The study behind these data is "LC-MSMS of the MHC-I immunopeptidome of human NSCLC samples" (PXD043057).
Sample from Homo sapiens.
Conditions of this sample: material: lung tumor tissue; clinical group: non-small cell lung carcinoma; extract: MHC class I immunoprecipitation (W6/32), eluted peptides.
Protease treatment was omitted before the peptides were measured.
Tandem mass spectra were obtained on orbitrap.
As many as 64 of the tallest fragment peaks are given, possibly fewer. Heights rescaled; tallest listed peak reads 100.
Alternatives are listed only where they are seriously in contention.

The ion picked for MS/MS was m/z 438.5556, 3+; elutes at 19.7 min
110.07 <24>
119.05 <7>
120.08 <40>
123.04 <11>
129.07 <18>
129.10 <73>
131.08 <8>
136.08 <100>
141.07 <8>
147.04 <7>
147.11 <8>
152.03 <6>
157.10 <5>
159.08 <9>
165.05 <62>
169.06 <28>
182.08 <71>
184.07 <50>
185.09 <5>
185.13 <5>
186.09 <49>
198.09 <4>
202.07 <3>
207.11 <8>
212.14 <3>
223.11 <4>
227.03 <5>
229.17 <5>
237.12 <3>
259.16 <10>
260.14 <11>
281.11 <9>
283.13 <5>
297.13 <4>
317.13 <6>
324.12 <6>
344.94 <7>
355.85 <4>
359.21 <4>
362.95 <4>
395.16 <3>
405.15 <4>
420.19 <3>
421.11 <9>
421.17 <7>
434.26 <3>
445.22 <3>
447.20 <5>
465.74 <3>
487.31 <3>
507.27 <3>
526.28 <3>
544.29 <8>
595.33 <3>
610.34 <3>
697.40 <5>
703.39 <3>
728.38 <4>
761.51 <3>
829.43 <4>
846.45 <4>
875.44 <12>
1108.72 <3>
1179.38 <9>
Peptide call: GQMKVKGSNTTY
Confidence in the match: near certain
Chemical formula: C55H92N16O19S
Theoretical neutral mass: 1312.6445 Da
Backbone bonds with an ion: 7 of 11
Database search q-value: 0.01
From protein: Mth938 domain-containing protein (AAMDC, Q9H7C9)
Position in protein: 12-23
Measured neutral mass: 1312.645 Da
Order not shown by the fragments: G1-Q2, K6-N9
Matched peaks:
182.08,y_1
283.13,y_2
186.09,b_2
317.13,b_3
445.22,b_4
544.29,b_5
465.74,b_9(2+)
169.06,b_2-NH3
526.28,b_5-H2O
507.27,b_10-H2O(2+)
359.21,MKV internal
487.31,MKVK internal
136.08,imm Y